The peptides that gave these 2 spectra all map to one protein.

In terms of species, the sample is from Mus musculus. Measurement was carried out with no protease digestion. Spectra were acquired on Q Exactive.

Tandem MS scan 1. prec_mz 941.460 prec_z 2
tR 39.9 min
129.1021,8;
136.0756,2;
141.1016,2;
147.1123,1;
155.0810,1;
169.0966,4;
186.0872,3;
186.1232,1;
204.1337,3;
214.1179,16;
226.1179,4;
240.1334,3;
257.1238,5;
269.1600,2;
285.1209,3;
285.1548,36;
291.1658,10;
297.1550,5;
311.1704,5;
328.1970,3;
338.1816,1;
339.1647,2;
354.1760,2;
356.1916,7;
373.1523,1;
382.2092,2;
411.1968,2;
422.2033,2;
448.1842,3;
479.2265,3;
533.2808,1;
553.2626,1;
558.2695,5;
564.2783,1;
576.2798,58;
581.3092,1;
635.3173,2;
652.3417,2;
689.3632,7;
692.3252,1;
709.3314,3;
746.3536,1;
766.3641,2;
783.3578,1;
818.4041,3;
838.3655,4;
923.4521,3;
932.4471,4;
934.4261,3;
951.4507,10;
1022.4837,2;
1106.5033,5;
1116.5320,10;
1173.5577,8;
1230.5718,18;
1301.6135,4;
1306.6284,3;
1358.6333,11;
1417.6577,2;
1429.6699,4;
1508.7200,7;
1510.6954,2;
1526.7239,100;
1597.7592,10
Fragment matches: {"y1-H2O": 129.10, "int AP-CO": 141.10, "y1": 147.11, "int GP": 155.08, "int AP": 169.10, "int NA": 186.09, "a2": 186.12, "y2": 204.13, "b2": 214.12, "int PAG": 226.12, "int AAP": 240.13, "int NAA": 257.12, "b3": 285.15, "y3": 291.17, "int APAG": 297.16, "int AAPA": 311.17, "a4": 328.20, "b4-H2O": 338.18, "b4-NH3": 339.16, "int NAAP": 354.18, "b4": 356.19, "int PGMS": 373.15, "int PAGAGG": 411.20, "y4": 422.20, "y5": 479.23, "y6-H2O": 558.27, "b7-NH3": 564.28, "y6": 576.28, "b8-NH3": 635.32, "b8": 652.34, "y7": 689.36, "y8": 818.40, "y9": 932.45, "y11": 1116.53, "y12": 1173.56, "y13": 1230.57, "y14": 1301.61, "b15": 1306.63, "y15": 1358.63, "y16": 1429.67, "y17-H2O": 1508.72, "y17": 1526.72, "y18": 1597.76}
Possible peptides: {"VNAAPAGAGGPSNELPGMSGK": "99%"}

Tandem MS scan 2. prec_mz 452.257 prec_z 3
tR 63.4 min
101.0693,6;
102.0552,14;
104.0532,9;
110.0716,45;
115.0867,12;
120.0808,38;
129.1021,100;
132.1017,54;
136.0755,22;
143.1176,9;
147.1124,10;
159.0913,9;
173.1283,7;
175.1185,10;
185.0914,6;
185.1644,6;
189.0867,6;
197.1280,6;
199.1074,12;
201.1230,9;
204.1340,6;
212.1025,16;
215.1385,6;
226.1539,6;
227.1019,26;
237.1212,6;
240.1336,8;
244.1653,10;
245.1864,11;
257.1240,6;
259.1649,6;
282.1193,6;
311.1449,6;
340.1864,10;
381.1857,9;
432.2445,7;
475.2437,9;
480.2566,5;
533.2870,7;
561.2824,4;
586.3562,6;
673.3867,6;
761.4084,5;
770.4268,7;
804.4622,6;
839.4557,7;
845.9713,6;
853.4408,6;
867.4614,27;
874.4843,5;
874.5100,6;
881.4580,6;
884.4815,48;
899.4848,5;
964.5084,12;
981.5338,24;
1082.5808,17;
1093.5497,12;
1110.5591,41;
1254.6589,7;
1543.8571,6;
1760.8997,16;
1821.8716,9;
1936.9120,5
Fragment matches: {"Imm-E": 102.06, "y1": 132.10, "b2-H2O": 240.13, "y2": 245.19, "int PEL": 340.19, "b5": 586.36, "b6": 673.39, "b8-NH3": 867.46, "b8": 884.48, "b9-NH3": 964.51, "b9": 981.53, "b10-NH3": 1093.55}
Possible peptides: {"KETKVSPNPELL": "99%"}

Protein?
Synaptopodin-2 (Synpo2, Q91YE8).

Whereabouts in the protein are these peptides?
KETKVSPNPELL (692-703), VNAAPAGAGGPSNELPGMSGK (844-864).

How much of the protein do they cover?
33 of the 1087 residues, or 3%.